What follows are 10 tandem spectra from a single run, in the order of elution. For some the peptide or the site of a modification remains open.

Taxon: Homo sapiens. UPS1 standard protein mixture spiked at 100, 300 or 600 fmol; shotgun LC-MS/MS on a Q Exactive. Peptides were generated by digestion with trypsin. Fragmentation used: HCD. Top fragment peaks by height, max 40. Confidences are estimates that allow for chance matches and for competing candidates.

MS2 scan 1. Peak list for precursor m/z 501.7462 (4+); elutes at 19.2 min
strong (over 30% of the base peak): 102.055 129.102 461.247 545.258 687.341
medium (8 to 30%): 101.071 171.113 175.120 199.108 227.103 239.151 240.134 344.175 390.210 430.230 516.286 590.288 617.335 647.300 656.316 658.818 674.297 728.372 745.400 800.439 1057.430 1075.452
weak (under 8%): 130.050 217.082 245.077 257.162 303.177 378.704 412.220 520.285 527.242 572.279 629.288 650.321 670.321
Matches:
1. KATEDEGSEQKIPEATNR selected as M+1 (0.90)
Calculated monoisotopic mass: 2001.9603 Da
Bond coverage: 11 of 17
Species: Homo sapiens
Fragment assignments: y1 +R = 175.12 | y3 +TN = 390.21 | y4 +A = 461.25 | y5 +E = 590.29 | y6 +P = 687.34 | y6++ = 344.18 | y7 +I = 800.44 | b4 = 430.23 | b5 +D = 545.26 | b6 +E = 674.30 | b10 = 1075.45 | b12++ +KI = 658.82 | b16+++ = 572.28 | y6-NH3 = 670.32 | y9-NH3++ = 520.29 | b4-H2O = 412.22 | b5-H2O = 527.24 | b10-H2O = 1057.43 | internal PE-CO = 199.11 | internal SE = 217.08 | internal PE = 227.10 | internal ED = 245.08 | internal QK = 257.16 | imm Q = 101.07 | imm E = 102.06

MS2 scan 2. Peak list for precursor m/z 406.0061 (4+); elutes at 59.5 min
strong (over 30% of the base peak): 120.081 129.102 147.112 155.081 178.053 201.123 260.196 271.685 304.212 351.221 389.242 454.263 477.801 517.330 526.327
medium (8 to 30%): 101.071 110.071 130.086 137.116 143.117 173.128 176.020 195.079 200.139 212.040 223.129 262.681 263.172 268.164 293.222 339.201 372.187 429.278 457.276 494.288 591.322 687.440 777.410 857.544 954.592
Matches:
1. LKQSLPPGLAVKELK (0.99)
Calculated monoisotopic mass: 1619.9974 Da
Bond coverage: 9 of 14
Species: Homo sapiens
Fragment assignments: y1 +K = 147.11 | y2 +L = 260.20 | y3 +E = 389.24 | y4 +K = 517.33 | y6 +AV = 687.44 | y8 +GL = 857.54 | y8++ = 429.28 | y9 +P = 954.59 | y9++ = 477.80 | y10++ +P = 526.33 | y10+++ = 351.22 | b4 = 457.28 | y1-H2O = 129.10 | y1-NH3 = 130.09 | internal PGL = 268.16 | internal PGLA = 339.20 | imm Q = 101.07

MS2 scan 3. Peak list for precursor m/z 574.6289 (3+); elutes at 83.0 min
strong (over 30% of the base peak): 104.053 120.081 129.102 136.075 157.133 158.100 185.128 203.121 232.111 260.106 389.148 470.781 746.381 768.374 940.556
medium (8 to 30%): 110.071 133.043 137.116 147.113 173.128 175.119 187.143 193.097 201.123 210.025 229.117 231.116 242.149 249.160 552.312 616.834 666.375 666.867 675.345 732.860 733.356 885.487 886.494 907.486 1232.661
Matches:
1. MVC(cam)VEYPGVVRDVAK (0.90)
Calculated monoisotopic mass: 1720.8640 Da
Bond coverage: 5 of 14
Species: Homo sapiens
Fragment assignments: y1 +K = 147.11 | y9 = 940.56 | y9++ = 470.78 | y10++ +Y = 552.31 | y11 +E = 1232.66 | y11++ = 616.83 | y13++ +C(cam)V = 746.38 | b2 +MV = 231.12 | y1-H2O = 129.10 | y2-NH3 = 201.12 | a2 = 203.12 | internal VE = 229.12 | internal VC(cam)-CO = 232.11 | internal VC(cam) = 260.11 | internal C(cam)VE = 389.15 | imm M = 104.05 | imm C(cam) = 133.04 | imm Y = 136.08

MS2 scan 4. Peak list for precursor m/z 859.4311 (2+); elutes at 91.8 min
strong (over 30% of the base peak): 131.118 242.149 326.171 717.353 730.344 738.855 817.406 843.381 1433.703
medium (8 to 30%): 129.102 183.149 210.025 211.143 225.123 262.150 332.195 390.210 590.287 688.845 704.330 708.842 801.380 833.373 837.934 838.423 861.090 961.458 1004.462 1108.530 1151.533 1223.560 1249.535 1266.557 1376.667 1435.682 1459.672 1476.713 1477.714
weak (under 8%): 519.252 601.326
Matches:
1. LQPLDFK(carb)ENAEQSR (0.55)
2. (carb)-LQPLDFKENAEQSR (0.40)
Species: Homo sapiens
Fragment assignments for the first candidate: y2 +SR = 262.15 | y3 +Q = 390.21 | y4 +E = 519.25 | y5 +A = 590.29 | y6 +N = 704.33 | y7 +E = 833.37 | y8 +K(carb) = 1004.46 | y9 +F = 1151.53 | y10 +D = 1266.56 | y12 +PL = 1476.71 | y12++ = 738.86 | b2 +LQ = 242.15 | y10-NH3 = 1249.54 | y12-NH3 = 1459.67 | y12-NH3++ = 730.34 | b2-NH3 = 225.12 | internal PLD = 326.17 | y12 iso1 = 1477.71

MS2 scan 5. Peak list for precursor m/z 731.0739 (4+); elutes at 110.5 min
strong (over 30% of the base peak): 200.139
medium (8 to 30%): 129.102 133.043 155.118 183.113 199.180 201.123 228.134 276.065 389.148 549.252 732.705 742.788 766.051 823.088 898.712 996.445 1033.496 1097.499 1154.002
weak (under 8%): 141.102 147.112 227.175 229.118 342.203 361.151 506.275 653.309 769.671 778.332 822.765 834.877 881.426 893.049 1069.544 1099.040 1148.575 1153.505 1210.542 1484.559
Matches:
1. NIC(cam)DISC(cam)DKFLDDDITDDIM(ox)C(cam)AKK (0.90)
Calculated monoisotopic mass: 2920.2599 Da
Bond coverage: 10 of 23
Species: Homo sapiens
Fragment assignments: y1 +K = 147.11 | y4 +C(cam)AK = 506.28 | y5 +M(ox) = 653.31 | y7 +DI = 881.43 | y8 +D = 996.45 | y9 +T = 1097.50 | y9++ = 549.25 | y13++ = 778.33 | y14++ +L = 834.88 | y19++ = 1153.51 | y22+++ +C(cam)DI = 898.71 | b2 +NI = 228.13 | y1-H2O = 129.10 | y9-CH4SO = 1033.50 | a2 = 200.14 | internal IS-H2O = 183.11 | internal IS = 201.12 | internal DI = 229.12 | internal C(cam)D = 276.07 | internal IC(cam)D = 389.15 | imm C(cam) = 133.04 | y19++ iso1 = 1154.00

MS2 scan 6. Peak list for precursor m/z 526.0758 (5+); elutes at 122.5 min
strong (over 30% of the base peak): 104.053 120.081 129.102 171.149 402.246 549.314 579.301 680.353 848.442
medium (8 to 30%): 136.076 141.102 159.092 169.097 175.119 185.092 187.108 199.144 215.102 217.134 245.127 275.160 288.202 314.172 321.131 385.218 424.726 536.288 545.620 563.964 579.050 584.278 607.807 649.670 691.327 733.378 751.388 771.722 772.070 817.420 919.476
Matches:
1. VVDPFSKKDWYDVKAPAMFNIR (0.90)
Calculated monoisotopic mass: 2625.3414 Da
Bond coverage: 10 of 21
Species: Homo sapiens
Fragment assignments: y1 +R = 175.12 | y2 +I = 288.20 | y3 +N = 402.25 | y4 +F = 549.31 | y4++ = 275.16 | y5 +M = 680.35 | y6 +A = 751.39 | y7 +P = 848.44 | y7++ = 424.73 | y8 +A = 919.48 | b2 +VV = 199.14 | b3 +D = 314.17 | b17+++ = 649.67 | y3-NH3 = 385.22 | a2 = 171.15 | internal AP-CO = 141.10 | internal AP = 169.10 | internal VD-CO = 187.11 | internal VD = 215.10 | internal PF-CO = 217.13 | internal PF = 245.13 | imm M = 104.05 | imm F = 120.08 | imm Y = 136.08 | imm W = 159.09

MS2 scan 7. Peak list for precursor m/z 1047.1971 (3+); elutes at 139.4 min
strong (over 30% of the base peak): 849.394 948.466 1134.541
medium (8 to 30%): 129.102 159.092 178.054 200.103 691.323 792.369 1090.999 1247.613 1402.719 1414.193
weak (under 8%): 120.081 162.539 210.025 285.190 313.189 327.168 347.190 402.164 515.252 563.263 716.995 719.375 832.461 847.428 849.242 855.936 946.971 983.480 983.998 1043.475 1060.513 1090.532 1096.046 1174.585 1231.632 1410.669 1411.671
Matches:
1. AGALNSNDAFVLKTPSAAYLWVGTGASEAEK selected as M+1 (0.75)
2. AGALN(deam)SNDAFVLKTPSAAYLWVGTGASEAEK (0.10)
3. AGALNSN(deam)DAFVLKTPSAAYLWVGTGASEAEK (0.05)
Species: Homo sapiens
Fragment assignments for the first candidate: y3 +AEK = 347.19 | y5 +SE = 563.26 | y7 +GA = 691.32 | y8 +T = 792.37 | y9 +G = 849.39 | y10 +V = 948.47 | y11 +W = 1134.54 | y12 +L = 1247.61 | y13 +Y = 1410.67 | y19++ = 983.48 | b3 +AGA = 200.10 | b4 +L = 313.19 | b11 = 1060.51 | b14 +LKT = 1402.72 | b21++ = 1096.05 | y1-H2O = 129.10 | b11-NH3 = 1043.48 | b18-H2O++ = 855.94 | a4 = 285.19 | imm F = 120.08 | imm W = 159.09 | y13 iso1 = 1411.67

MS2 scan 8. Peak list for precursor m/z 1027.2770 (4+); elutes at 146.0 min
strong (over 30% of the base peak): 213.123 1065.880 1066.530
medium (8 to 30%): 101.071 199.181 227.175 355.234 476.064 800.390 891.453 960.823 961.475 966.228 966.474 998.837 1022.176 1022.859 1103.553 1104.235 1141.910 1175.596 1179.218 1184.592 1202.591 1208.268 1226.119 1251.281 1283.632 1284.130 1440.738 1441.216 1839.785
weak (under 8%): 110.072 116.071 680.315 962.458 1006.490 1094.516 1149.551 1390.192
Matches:
1. ILQEAQN(deam)LMALTNVDTPLKGGLNTPLHESDFSGVTPQR (0.40)
2. ILQEAQ(deam)NLMALTNVDTPLKGGLNTPLHESDFSGVTPQR (0.20)
3. ILQEAQNLMALTNVDTPLKGGLNTPLHESDFSGVTPQR selected as M+1 (0.15)
4. ILQEAQNLMALTN(deam)VDTPLKGGLNTPLHESDFSGVTPQR (0.10)
Species: Homo sapiens
Fragment assignments for the first candidate: y8 = 891.45 | y9 +D = 1006.49 | y12++ +HES = 680.32 | y22++ = 1175.60 | y23++ +T = 1226.12 | y24++ +D = 1283.63 | y26++ +NV = 1390.19 | y27++ +T = 1440.74 | y27+++ = 960.82 | y29+++ +AL = 1022.18 | y30+++ +M = 1065.88 | y31+++ +L = 1103.55 | y32+++ +N(deam) = 1141.91 | y33+++ +Q = 1184.59 | y34+++ +A = 1208.27 | y35+++ +E = 1251.28 | b2 +IL = 227.18 | b3 +Q = 355.23 | b34+++ = 1202.59 | a2 = 199.18 | imm Q = 101.07 | imm H = 110.07 | y24++ iso1 = 1284.13

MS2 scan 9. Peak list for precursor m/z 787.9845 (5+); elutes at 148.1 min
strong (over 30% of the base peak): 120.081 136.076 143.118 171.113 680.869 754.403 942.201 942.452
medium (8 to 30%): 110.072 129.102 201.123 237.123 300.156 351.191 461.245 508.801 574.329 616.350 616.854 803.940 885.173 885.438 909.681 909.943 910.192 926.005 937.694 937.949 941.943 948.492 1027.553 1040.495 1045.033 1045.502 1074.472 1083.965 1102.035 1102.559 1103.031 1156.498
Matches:
1. GLEVTDDSPKYNYHLDSSGSYVFENTVATVMALRR selected as M+1 (0.55)
Fragment assignments: y9++ = 508.80 | y11++ +NT = 616.35 | y12++ +E = 680.87 | y13++ +F = 754.40 | y14++ +V = 803.94 | y20++ = 1102.04 | b2 +GL = 171.11 | b3 +E = 300.16 | y17-H2O++ = 948.49 | b20-H2O++ = 1074.47 | b21-NH3++ = 1156.50 | a2 = 143.12 | internal VT = 201.12 | imm H = 110.07 | imm F = 120.08 | imm Y = 136.08 | y11++ iso1 = 616.85

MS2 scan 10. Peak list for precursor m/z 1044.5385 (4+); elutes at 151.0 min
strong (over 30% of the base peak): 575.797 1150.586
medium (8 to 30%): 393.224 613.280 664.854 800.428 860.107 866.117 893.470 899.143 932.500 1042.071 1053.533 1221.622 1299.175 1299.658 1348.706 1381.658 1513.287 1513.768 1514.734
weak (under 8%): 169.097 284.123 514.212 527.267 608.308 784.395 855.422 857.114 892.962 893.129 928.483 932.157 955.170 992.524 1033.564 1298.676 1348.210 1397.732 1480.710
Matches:
1. MN(deam)GRKQSLGELIGTLNAAKVPADTEVVC(cam)APPTAYIDFAR (0.80)
2. MNGRKQ(deam)SLGELIGTLNAAKVPADTEVVC(cam)APPTAYIDFAR (0.10)
Species: Homo sapiens
Fragment assignments for the first candidate: y3 +FAR = 393.22 | y6 +YID = 784.40 | y7 +A = 855.42 | y9 +PT = 1053.53 | y9++ = 527.27 | y10 +P = 1150.59 | y10++ = 575.80 | y11 +A = 1221.62 | y12 +C(cam) = 1381.66 | y13 +V = 1480.71 | y38+++ = 1348.71 | b11++ = 608.31 | b12++ +I = 664.85 | b15++ +GTL = 800.43 | b17++ +NA = 892.96 | b18++ +A = 928.48 | b19++ +K = 992.52 | b20++ +V = 1042.07 | b25++ = 1298.68 | b25+++ = 866.12 | b26++ +V = 1348.21 | b26+++ = 899.14 | b27++ +V = 1397.73 | b27+++ = 932.16 | b29++ +C(cam)A = 1513.29 | b20-NH3++ = 1033.56 | internal PA = 169.10 | internal PAD = 284.12 | internal PADTE = 514.21 | internal PADTEV = 613.28 | b25++ iso1 = 1299.18